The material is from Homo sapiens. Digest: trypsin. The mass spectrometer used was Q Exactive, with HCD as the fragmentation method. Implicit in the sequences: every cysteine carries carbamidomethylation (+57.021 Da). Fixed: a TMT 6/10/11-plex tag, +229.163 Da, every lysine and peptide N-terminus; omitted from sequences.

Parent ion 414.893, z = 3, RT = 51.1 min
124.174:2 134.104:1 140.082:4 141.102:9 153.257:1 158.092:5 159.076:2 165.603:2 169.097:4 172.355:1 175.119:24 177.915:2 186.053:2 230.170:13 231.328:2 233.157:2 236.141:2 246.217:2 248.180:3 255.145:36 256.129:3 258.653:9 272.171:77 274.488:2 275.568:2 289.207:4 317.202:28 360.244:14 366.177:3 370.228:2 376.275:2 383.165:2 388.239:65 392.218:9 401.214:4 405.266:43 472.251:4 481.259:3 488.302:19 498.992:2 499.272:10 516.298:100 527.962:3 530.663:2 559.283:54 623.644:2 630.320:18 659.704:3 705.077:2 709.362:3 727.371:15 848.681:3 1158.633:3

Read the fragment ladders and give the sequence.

The precursor's neutral mass is 1241.657 Da, given m/z 414.893 and charge 3+.

y ions read from the C-terminal end; the starting point is water plus a proton (19.018):
y1 175.119: +156.101 = R
y2 272.171: +97.052 = P
y3 401.214: +129.043 = E
y4 472.251: +71.037 = A
y5 559.283: +87.032 = S
y6 630.320: +71.037 = A
y7 727.371: +97.051 = P
Final y -> MH+: 515.29 = an unresolved gap

The b series goes from the N-terminus, and its starting value is a proton (1.007):
b1 317.202: +316.195 = S with the terminal +229.16
b2 388.239: +71.037 = A
b3 516.298: +128.059 = Q

It matches SAQPASAEPR, which is 1241.657 Da by calculation.

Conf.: 99%
Peak assignments:
int(PA-CO): 141.102
y1-NH3: 158.092
int(AS): 159.076
int(PA): 169.097
y1: 175.119
whole tag: 230.170
y2-NH3: 255.145
int(PAS): 256.129
y2: 272.171
a1: 289.207
b1: 317.202
a2: 360.244
b2-H2O: 370.228
b2: 388.239
y3: 401.214
y4: 472.251
a3: 488.302
b3-NH3: 499.272
b3: 516.298
y5: 559.283
y6: 630.320
y7-H2O: 709.362
y7: 727.371